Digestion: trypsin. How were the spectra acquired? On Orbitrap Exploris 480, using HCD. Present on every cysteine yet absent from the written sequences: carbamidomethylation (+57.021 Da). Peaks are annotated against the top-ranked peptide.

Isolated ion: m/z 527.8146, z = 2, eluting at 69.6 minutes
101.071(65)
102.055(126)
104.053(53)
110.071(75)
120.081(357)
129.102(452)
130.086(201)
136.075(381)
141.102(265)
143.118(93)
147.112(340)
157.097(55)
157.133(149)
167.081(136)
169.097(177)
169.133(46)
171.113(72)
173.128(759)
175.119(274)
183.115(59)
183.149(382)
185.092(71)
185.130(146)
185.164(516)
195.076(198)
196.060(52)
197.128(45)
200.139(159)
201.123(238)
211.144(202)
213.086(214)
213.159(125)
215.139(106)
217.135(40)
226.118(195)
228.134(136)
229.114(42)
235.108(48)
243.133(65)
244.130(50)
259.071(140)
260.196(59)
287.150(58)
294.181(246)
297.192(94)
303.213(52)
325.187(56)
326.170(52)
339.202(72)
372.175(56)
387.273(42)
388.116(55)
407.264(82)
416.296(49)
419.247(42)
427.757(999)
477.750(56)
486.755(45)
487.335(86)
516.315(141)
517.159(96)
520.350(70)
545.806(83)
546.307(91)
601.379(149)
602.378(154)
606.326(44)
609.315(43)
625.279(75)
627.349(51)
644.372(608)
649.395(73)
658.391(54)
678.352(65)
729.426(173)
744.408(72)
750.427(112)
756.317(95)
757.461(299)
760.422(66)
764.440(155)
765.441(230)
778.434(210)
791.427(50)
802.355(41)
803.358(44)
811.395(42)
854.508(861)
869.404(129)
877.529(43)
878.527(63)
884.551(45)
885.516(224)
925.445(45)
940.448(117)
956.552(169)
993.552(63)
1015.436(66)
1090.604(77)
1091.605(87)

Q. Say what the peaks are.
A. 427.757 y7(2+), 854.508 y7, 173.128 a2, 644.372 y5, 757.461 y6, 175.119 y1, 201.123 b2, 516.315 y4, 102.055 imm(E), 339.202 internal PLQ, 101.071 imm(Q), 183.115 b2-H2O, 627.349 y5-NH3, 387.273 y3, 419.247 y7-NH3(2+)

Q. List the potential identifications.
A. SIPLQEIVR (confidence 0.99)
Apparently also in the isolation window: VINLDKDSEPDIYNAIKR, charge 4, m/z 526.53; its peaks: 213.159 b2, 303.213 y2, 416.296 y3, 487.335 y4, 601.379 y5, 764.440 y6, 877.529 y7